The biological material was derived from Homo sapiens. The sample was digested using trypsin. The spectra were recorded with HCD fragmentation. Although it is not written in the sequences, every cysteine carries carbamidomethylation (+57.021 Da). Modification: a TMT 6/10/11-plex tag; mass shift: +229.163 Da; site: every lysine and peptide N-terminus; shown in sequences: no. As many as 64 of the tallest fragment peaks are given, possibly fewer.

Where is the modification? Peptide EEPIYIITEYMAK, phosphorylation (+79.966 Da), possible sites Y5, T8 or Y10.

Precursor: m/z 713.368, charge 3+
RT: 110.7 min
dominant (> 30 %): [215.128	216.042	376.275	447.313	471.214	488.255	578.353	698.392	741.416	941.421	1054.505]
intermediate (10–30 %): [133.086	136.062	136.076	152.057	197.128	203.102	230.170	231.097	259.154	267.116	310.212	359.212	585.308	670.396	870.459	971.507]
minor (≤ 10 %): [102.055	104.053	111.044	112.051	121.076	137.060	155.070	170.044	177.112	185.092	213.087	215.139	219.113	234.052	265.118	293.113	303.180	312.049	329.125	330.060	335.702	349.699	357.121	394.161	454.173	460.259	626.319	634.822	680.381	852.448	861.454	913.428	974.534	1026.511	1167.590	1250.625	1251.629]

Localized to Y5: EEPIY[+79.9663]IITEYMAK. Compatible with b5 at 941.421, y6 at 971.507 and b6 at 1054.505: Y5. Not compatible: T8. Agreement with y4 at 741.416, b5 at 941.421 and b6 at 1054.505 is found for Y5 but not for Y10.

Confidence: secure
Peak assignments: y1 376.275, y2 447.313, y3 578.353, y4 741.416, y5 870.459, y6 971.507, b1 359.212, b2 488.255, b3 585.308, b4 698.392, b5 941.421, b6 1054.505, b7 1167.590, y5-H2O 852.448, b4-H2O 680.381, b8-H2O 1250.625, a2 460.259, a4 670.396, a5 913.428, a6 1026.511, int(IT-H2O) 197.128, int(TE-CO) 203.102, int(TE-H2O) 213.087, int(IT) 215.139, int(TE) 231.097, int(EY-CO) 265.118, int(EY) 293.113, int(IY[+79.9663]-CO) 329.125, int(IY[+79.9663]) 357.121, int(TEY) 394.161, int(PIY[+79.9663]) 454.173, immonium E 102.055, immonium M 104.053, immonium Y 136.076, immonium Y(ph) 216.042, tag ion 230.170, b8-H2O iso1 1251.629